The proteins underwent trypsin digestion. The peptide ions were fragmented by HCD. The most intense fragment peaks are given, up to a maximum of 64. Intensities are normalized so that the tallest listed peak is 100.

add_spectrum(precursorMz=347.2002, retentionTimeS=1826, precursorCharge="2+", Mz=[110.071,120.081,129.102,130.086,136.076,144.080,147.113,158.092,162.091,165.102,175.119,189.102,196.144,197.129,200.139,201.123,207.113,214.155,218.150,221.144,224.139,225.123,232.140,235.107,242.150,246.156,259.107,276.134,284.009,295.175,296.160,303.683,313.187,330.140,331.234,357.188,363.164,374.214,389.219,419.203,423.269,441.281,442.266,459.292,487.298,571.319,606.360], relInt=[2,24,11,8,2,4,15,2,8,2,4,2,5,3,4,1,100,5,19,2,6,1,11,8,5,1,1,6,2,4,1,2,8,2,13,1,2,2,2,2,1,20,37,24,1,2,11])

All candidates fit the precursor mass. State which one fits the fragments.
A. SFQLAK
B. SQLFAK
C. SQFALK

A, SFQLAK.

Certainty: almost certain, 98%
What each peak is: 207.113 -> a2, 442.266 -> y4-NH3, 459.292 -> y4, 120.081 -> Imm-F, 441.281 -> y4-H2O, 218.150 -> y2, 147.113 -> y1, 331.234 -> y3, 129.102 -> y1-H2O, 606.360 -> y5, 235.107 -> b2, 313.187 -> QLA internal, 130.086 -> y1-NH3, 276.134 -> FQ internal, 242.150 -> QL internal, 214.155 -> QL-CO internal, 200.139 -> y2-H2O, 363.164 -> b3, 303.683 -> y5²⁺, 389.219 -> FQL internal, 201.123 -> y2-NH3